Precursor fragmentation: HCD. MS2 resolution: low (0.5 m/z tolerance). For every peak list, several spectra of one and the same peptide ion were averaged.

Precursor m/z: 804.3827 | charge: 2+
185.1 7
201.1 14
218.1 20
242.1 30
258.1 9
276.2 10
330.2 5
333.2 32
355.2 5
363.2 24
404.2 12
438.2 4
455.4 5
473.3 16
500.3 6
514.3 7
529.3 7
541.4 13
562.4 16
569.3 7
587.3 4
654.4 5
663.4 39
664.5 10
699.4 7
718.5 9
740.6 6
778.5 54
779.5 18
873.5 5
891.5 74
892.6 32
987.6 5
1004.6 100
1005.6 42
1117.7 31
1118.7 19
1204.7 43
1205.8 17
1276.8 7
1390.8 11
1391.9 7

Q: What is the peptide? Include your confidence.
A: GC(cam)DASILLDTAQSEK
Confidence: 99%

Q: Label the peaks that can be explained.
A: y9+ 1004.6; y8+ 891.5; y7+ 778.5; y11+ 1204.7; y9+ iso1 1005.6; y6+ 663.4; b3+ 333.2; y8+ iso1 892.6; y10+ 1117.7; y3+ 363.2; b2+ 218.1; y10+ iso1 1118.7; y7+ iso1 779.5; y11+ iso1 1205.8; y5+ 562.4; b5-H2O+ 473.3; b2-NH3+ 201.1; b4+ 404.2; y13+ 1390.8; y6+ iso1 664.5; y2+ 276.2; y2-H2O+ 258.1; b7-H2O+ 699.4; y13+ iso1 1391.9; y8-H2O+ 873.5; y9-NH3+ 987.6; b6-NH3+ 587.3

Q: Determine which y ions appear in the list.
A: y2, y3, y5, y6, y7, y8, y9, y10, y11 and y13.

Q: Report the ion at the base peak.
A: m/z: 1004.6 | Ion: y9+ | Description: the last 9 residues (LLDTAQSEK), charge 1+

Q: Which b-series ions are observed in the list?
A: b2, b3 and b4.